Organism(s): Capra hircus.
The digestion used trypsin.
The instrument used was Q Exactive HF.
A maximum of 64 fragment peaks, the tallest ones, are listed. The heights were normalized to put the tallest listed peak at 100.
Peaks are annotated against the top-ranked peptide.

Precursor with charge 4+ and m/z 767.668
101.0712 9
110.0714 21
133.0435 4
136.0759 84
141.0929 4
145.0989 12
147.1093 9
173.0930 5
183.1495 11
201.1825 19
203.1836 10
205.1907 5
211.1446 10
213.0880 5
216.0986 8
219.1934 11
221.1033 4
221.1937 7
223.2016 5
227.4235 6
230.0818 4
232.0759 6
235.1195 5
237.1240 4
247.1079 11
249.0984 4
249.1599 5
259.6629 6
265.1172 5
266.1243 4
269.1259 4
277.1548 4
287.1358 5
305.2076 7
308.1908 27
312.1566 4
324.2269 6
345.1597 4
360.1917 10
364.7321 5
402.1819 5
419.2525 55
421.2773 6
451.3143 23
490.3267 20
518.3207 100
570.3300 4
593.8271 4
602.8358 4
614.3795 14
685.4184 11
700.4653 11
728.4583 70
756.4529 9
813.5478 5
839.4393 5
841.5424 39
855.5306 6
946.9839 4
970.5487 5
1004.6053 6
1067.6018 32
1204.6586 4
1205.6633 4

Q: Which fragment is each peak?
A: 101.0712 Imm-Q, 110.0714 Imm-H, 133.0435 Imm-C(cam), 136.0759 Imm-Y, 173.0930 int TA, 183.1495 int PI-CO, 211.1446 int PI, 213.0880 int PD, 216.0986 int SQ, 232.0759 int AC(+57.02), 235.1195 int HP, 237.1240 int YT-CO, 247.1079 int YT-H2O, 249.1599 int LY-CO, 265.1172 int YT, 266.1243 int QH, 269.1259 int ASQ-H2O, 277.1548 int LY, 287.1358 int ASQ, 312.1566 int PDV, 324.2269 int PIL, 345.1597 int AC(+57.02)L, 402.1819 int C(+57.02)LQ, 419.2525 b_1, 451.3143 y_1, 490.3267 a_2, 518.3207 b_2, 593.8271 y_8-H2O++, 602.8358 y_8++, 614.3795 y_2, 685.4184 y_3, 700.4653 a_4, 728.4583 b_4, 756.4529 y_4, 813.5478 a_5, 841.5424 b_5, 970.5487 y_6, 1004.6053 b_6, 1067.6018 y_7, 1204.6586 y_8, 1205.6633 y_8 isotope

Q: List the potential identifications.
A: (+304.21)-NVPILYTASQAC(+57.02)LQHPDVAAYK(+304.21)
Probability: 0.99

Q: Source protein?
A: Catenin alpha-1 (CTNNA1, A0A452DRV7), residues 329 to 350; number of other genes with the same peptide: 5.

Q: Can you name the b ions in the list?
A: b1, b2, b4, b5 and b6.